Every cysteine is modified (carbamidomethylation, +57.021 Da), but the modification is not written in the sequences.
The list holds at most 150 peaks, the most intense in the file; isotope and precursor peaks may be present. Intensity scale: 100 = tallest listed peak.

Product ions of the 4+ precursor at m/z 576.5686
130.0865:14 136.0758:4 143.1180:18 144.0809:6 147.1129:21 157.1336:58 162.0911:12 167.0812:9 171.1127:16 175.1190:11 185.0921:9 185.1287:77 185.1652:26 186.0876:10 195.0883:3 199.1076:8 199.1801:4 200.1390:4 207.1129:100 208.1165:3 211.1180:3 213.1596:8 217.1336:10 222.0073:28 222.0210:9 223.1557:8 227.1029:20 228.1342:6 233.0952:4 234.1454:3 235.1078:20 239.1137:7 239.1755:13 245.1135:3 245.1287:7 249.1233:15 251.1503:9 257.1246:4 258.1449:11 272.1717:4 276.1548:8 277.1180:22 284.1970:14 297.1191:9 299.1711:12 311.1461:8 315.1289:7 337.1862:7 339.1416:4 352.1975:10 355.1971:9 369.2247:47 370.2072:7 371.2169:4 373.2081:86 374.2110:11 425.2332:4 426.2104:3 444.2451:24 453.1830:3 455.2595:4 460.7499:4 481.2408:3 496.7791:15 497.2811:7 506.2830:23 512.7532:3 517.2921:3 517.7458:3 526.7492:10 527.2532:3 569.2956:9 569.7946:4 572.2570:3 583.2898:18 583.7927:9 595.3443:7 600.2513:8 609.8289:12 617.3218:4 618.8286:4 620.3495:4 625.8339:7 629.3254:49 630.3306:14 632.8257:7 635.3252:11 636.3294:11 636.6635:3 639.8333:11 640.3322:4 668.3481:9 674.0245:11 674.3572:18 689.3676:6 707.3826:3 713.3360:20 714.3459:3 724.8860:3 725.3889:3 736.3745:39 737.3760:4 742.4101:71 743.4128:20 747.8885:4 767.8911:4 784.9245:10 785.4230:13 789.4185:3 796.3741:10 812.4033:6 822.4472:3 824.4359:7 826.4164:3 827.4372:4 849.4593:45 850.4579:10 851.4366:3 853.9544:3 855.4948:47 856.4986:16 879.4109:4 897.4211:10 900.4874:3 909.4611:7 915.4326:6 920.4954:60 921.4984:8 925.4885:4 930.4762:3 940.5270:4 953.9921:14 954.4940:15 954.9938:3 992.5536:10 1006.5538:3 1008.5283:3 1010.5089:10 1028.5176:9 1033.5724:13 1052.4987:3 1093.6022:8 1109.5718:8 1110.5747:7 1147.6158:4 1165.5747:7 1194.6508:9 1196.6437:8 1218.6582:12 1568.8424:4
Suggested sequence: IAVLGGSHGGFLTTHLIGQAPEK, probability 0.99
Intensity explained: 52%
Cleavages seen: 16 of 22
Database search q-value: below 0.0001
Source protein: acylaminoacyl-peptidase (KK1_040596, A0A151R6E1)
Organism: Cajanus cajan
Order not shown by the fragments: I1-A2, G6-H8, F11-L12, G18-Q19
Assigned peaks:
m/z 373.2081: y3
m/z 185.1287: b2
m/z 742.4101: y7
m/z 157.1336: a2
m/z 629.3254: y6
m/z 855.4948: y8
m/z 849.4593: b10
m/z 185.1652: internal VL-CO
m/z 444.2451: y4
m/z 147.1129: y1
m/z 227.1029: internal PE
m/z 743.4128: y7 13C
m/z 143.1180: internal AV-CO
m/z 674.3572: y20³⁺ 13C
m/z 171.1127: internal AV
m/z 856.4986: y8 13C
m/z 954.4940: y19²⁺ 13C
m/z 496.7791: y9²⁺
m/z 284.1970: b3
m/z 130.0865: y1-NH3
m/z 630.3306: y6 13C
m/z 953.9921: y19²⁺
m/z 785.4230: y15²⁺ 13C
m/z 299.1711: internal IGQ
m/z 636.3294: y19³⁺
m/z 258.1449: y2-H2O
m/z 674.0245: y20³⁺
m/z 374.2110: y3 13C
m/z 784.9245: y15²⁺
m/z 186.0876: internal GQ
m/z 992.5536: y9
m/z 352.1975: internal THL
m/z 850.4579: b10 13C
m/z 1194.6508: y11
m/z 251.1503: internal HL
m/z 355.1971: y3-H2O
m/z 213.1596: internal VL
m/z 276.1548: y2
m/z 199.1076: internal PE-CO
m/z 1093.6022: y10
m/z 223.1557: internal HL-CO
m/z 239.1137: internal TH
m/z 497.2811: y9²⁺ 13C
m/z 370.2072: internal IGQA
m/z 228.1342: internal LGG
m/z 1568.8424: y15
m/z 425.2332: b10²⁺
m/z 339.1416: internal GGSH
m/z 257.1246: internal GQA
m/z 617.3218: y18³⁺
m/z 925.4885: y18²⁺
m/z 954.9938: y19²⁺ 13C2
m/z 724.8860: b15²⁺
m/z 195.0883: internal HG
m/z 211.1180: internal TH-CO
m/z 725.3889: b15²⁺ 13C
m/z 636.6635: y19³⁺ 13C

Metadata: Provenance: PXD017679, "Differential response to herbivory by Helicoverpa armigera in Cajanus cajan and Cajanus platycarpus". The sample material stems from Cajanus cajan. Recorded for this sample: material: leaf. Enzyme used for proteolysis: trypsin. MS instrument: Q Exactive HF.